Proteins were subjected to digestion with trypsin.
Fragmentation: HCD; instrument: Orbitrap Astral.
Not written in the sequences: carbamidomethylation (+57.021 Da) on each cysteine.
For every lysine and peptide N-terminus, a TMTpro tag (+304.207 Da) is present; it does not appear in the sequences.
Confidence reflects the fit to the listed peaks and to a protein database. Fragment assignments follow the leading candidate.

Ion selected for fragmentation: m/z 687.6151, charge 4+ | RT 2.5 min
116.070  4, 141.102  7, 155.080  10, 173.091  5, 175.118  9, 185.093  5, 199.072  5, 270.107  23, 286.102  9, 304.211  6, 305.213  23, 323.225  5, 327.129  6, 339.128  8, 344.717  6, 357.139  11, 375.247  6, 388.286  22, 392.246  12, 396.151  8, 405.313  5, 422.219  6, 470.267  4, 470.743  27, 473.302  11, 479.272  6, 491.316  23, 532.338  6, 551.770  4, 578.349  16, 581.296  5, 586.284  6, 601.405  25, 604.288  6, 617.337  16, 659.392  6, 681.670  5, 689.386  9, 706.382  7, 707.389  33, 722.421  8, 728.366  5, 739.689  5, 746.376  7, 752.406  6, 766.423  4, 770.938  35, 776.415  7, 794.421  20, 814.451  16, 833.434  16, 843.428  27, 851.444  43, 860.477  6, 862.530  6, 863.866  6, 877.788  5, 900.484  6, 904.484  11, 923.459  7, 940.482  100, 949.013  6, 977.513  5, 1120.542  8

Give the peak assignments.
mz,ion
155.080,int. GP
175.118,y1
185.093,int. SP
270.107,int. PGD
305.213,whole tag
327.129,int. GPGD
357.139,int. PGDS
392.246,b1
422.219,y9(2+)
470.743,y10(2+)
473.302,b2-H2O
491.316,b2
578.349,b3
617.337,y7
689.386,b4-H2O
707.389,b4
722.421,y12(2+)
728.366,y8-H2O
746.376,y8
766.423,a5
770.938,y13(2+)
776.415,b5-H2O
794.421,b5
814.451,y14(2+)
833.434,b6-H2O
843.428,y9
851.444,b6
900.484,y16(2+)
904.484,b13(2+)
923.459,y10-NH3
940.482,y10
949.013,y17(2+)
977.513,y18(2+)
1120.542,b9

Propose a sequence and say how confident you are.
SVSESGPGDSPAKPPEGSAGVAR 0.99

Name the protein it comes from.
Caskin-1 (CASKIN1, Q8WXD9), residues 423 to 445.